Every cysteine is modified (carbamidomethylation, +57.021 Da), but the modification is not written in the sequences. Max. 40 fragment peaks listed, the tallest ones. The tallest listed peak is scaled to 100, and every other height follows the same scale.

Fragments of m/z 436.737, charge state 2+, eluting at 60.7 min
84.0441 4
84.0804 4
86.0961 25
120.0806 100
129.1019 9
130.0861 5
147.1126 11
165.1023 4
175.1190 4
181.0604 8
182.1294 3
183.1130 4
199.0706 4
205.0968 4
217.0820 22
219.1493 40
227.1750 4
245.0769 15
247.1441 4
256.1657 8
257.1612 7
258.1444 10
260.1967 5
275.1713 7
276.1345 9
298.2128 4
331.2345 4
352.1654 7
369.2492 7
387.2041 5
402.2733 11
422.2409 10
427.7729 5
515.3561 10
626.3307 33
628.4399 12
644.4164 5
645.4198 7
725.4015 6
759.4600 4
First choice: FVGFFQK
Confidence in the match: almost certain
PTMs: none | Monoisotopic mass: 871.4592 Da | From protein: RNA cytidine acetyltransferase (TGME49_218610, S8EUM7) | Location: 1085-1091 | Taxon: Toxoplasma gondii | Measured neutral mass: 871.459 Da
Matched peaks: immonium Q-NH3 at 84.0441; immonium K-NH3 at 84.0804; immonium F at 120.0806; y1-H2O at 129.1019; y1-NH3 at 130.0861; y1 at 147.1126; int. GF at 205.0968; a2 at 219.1493; b2 at 247.1441; y2-H2O at 257.1612; y2-NH3 at 258.1444; y2 at 275.1713; int. FQ at 276.1345; int. GFF at 352.1654; y3 at 422.2409; y5 at 626.3307; y6 at 725.4015

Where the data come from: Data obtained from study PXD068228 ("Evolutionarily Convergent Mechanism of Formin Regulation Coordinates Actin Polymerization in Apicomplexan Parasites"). The material is from Toxoplasma gondii ME49. The sample: strain: ME49; extract: in-gel tryptic digest. Peptides were produced with trypsin as the protease. Which instrument? Orbitrap Eclipse.